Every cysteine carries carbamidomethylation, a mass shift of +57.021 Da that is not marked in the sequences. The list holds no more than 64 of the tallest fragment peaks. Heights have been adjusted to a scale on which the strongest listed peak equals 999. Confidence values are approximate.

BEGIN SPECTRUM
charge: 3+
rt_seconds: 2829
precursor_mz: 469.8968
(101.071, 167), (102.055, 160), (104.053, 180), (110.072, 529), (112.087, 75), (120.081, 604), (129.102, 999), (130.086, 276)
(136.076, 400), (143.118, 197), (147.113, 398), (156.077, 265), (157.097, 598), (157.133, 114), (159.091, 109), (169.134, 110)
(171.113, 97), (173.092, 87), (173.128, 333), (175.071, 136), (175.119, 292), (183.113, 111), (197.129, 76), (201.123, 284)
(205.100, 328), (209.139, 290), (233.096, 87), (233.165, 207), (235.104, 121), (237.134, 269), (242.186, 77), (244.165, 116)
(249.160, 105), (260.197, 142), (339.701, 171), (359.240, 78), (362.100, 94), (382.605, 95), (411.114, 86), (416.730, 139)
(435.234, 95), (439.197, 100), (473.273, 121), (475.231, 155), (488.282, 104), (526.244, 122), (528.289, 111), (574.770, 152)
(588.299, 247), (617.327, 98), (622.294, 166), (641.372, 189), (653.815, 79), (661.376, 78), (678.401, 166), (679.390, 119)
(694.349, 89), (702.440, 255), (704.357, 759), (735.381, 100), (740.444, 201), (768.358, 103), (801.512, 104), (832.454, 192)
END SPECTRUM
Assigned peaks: {"175.119": "y(1) +R", "359.240": "y(3) +LA", "488.282": "y(4) +E", "617.327": "y(5) +E", "704.357": "y(6) +S", "832.454": "y(7) +K", "416.730": "y(7)++", "473.273": "y(8)++ +L", "588.299": "y(10)++ +DD", "653.815": "y(11)++ +M", "233.096": "b(2) +TM", "205.100": "a(2)", "362.100": "MDD internal", "102.055": "immonium E", "104.053": "immonium M", "112.087": "immonium R-NH3"}
Ranking:
1. TMDDLKSEELAR (firm, 99%)
Modifications: none
Formula: C57H98N16O23S
Precursor mass error: -1.8 ppm
Explained intensity: 23%
Taxon: Mus musculus
Measured neutral mass: 1406.669 Da
Order taken from the database: L10-A11

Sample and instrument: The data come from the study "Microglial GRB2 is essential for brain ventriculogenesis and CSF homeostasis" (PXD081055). Derived from Mus musculus. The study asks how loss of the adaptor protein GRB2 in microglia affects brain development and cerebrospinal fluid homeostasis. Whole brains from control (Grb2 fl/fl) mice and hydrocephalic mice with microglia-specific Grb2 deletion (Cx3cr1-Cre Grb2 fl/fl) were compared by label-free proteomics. Sample details: material: whole brain; genotype: microglia-specific Grb2 knockout (Cx3cr1-Cre Grb2 fl/fl); health: hydrocephalus. The proteins underwent trypsin digestion. The peptide ions were fragmented by HCD; the mass spectrometer was Q Exactive Plus.